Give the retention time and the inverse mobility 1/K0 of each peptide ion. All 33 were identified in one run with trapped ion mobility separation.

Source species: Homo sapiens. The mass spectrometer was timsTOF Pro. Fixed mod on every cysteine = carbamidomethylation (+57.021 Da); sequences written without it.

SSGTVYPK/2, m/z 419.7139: 12.7 min, 1/K0 0.771
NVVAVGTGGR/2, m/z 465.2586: 23.8 min, 1/K0 0.780
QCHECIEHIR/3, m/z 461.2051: 16.2 min, 1/K0 0.760
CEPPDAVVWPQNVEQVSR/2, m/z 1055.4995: 64.6 min, 1/K0 1.194
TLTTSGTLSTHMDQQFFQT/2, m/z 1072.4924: 68.9 min, 1/K0 1.207
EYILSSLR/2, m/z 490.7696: 52.7 min, 1/K0 0.866
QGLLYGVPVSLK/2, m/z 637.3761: 71.8 min, 1/K0 0.981
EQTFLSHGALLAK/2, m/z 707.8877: 48.1 min, 1/K0 1.029
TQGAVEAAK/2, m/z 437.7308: 1.2 min, 1/K0 0.767
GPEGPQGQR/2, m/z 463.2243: 0.4 min, 1/K0 0.760
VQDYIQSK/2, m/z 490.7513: 23.9 min, 1/K0 0.815
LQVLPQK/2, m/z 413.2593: 33.8 min, 1/K0 0.769
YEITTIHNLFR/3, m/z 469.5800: 60.9 min, 1/K0 0.803
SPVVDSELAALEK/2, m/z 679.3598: 60.0 min, 1/K0 0.972
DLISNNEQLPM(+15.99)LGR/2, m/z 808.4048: 64.2 min, 1/K0 1.038
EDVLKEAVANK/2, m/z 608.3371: 51.8 min, 1/K0 0.948
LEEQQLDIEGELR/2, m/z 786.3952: 59.2 min, 1/K0 1.022
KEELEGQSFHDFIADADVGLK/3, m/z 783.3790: 68.9 min, 1/K0 0.938
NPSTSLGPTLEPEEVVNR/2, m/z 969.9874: 59.3 min, 1/K0 1.138
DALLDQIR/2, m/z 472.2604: 52.1 min, 1/K0 0.836
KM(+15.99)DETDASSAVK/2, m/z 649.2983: 12.8 min, 1/K0 0.906
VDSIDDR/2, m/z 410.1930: 15.7 min, 1/K0 0.763
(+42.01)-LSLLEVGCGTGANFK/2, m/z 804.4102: 76.0 min, 1/K0 1.037
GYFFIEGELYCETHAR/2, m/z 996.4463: 72.3 min, 1/K0 1.234
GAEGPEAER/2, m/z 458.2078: 6.1 min, 1/K0 0.788
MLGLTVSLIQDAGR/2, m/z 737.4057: 80.2 min, 1/K0 1.033
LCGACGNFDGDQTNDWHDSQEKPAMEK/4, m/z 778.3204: 41.1 min, 1/K0 0.997
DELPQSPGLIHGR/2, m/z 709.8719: 42.0 min, 1/K0 0.983
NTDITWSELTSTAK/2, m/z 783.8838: 61.4 min, 1/K0 1.052
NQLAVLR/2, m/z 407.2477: 34.2 min, 1/K0 0.775
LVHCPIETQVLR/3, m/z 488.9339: 43.5 min, 1/K0 0.802
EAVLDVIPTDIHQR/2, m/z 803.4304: 60.1 min, 1/K0 1.077
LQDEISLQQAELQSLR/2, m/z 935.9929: 68.0 min, 1/K0 1.153